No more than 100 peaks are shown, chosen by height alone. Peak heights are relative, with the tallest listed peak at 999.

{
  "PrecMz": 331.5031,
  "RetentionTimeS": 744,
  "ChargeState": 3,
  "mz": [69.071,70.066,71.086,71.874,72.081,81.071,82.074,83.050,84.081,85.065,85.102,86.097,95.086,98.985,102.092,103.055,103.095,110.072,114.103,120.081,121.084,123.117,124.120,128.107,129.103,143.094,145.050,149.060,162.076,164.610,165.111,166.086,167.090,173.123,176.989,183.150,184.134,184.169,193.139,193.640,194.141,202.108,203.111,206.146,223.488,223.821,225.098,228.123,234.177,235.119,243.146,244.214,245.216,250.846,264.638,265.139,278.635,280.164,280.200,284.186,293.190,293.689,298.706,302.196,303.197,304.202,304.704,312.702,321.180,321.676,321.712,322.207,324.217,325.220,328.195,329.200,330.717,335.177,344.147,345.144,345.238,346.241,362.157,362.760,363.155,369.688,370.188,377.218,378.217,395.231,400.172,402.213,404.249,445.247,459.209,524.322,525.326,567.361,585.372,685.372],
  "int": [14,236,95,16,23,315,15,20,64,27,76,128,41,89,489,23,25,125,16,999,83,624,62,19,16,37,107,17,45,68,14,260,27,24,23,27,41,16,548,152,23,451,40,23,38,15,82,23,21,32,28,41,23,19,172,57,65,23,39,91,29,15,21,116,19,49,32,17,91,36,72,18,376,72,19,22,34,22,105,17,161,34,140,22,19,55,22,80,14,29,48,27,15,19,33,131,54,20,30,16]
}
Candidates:
1. SHHPPISAF	98%
Mods: none; Chemical formula: C46H65N13O12; Calculated monoisotopic mass: 991.4876 Da; Precursor error: -0.1 ppm; Backbone bonds with an ion: 6 of 8; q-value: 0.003; Observed mass: 991.487 Da; Order not fixed by the main ion series: S1-H2, S7-A8
Ion assignments: imm. F = 120.08; y1 = 166.09; imm. P = 70.07; b3 = 362.16; imm. L/I = 86.10; imm. H = 110.07; b3-H2O = 344.15; imm. F iso1 = 121.08; b2 = 225.10; b5²⁺ = 278.64; b7-H2O²⁺ = 369.69; b4 = 459.21; int(PPIS) = 395.23; y1 iso1 = 167.09; b7-H2O²⁺ iso1 = 370.19; b6²⁺ = 335.18

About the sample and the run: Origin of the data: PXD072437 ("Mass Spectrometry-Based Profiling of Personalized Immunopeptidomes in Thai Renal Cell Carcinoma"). This one is from Homo sapiens. Sample conditions: material: kidney tumour tissue; clinical group: renal cell carcinoma; extract: HLA class I immunopeptides (W6/32 immunoprecipitation); fraction: 2. The peptides under study were measured in the absence of a protease digestion step. Data were collected on Q Exactive HF.